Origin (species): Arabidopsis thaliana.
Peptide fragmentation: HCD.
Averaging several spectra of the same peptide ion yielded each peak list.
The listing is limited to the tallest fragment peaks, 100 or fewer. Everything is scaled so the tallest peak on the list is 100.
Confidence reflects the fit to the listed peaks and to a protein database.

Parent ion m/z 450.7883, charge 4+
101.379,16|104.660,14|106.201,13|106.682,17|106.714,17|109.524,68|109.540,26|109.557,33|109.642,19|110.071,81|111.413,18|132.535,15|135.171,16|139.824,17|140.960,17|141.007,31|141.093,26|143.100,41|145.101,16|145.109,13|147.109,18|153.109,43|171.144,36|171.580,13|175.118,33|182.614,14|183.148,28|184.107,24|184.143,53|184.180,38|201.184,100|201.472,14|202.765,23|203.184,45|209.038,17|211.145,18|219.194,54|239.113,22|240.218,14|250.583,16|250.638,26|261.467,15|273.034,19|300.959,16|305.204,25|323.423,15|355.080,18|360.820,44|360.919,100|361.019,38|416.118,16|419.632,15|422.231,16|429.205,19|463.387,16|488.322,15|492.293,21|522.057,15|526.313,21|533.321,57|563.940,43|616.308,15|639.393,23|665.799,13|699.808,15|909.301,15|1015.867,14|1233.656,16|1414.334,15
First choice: (itraq8)-IDVK(itraq8)PLITHR - strong, 90%
Modified residues: an iTRAQ 8-plex tag on the N-terminus and an iTRAQ 8-plex tag on K4
Elemental formula: C68[13C]14H142N22[15N]2O20
Explained intensity: 12%
Bonds covered: 4 of 9
Protein: Sorbitol dehydrogenase (SDH, Q9FJ95)
Fragment matches: 175.118 -> y1+ | 526.313 -> y4+ | 639.393 -> y5+ | 533.321 -> b2+ | 110.071 -> immonium H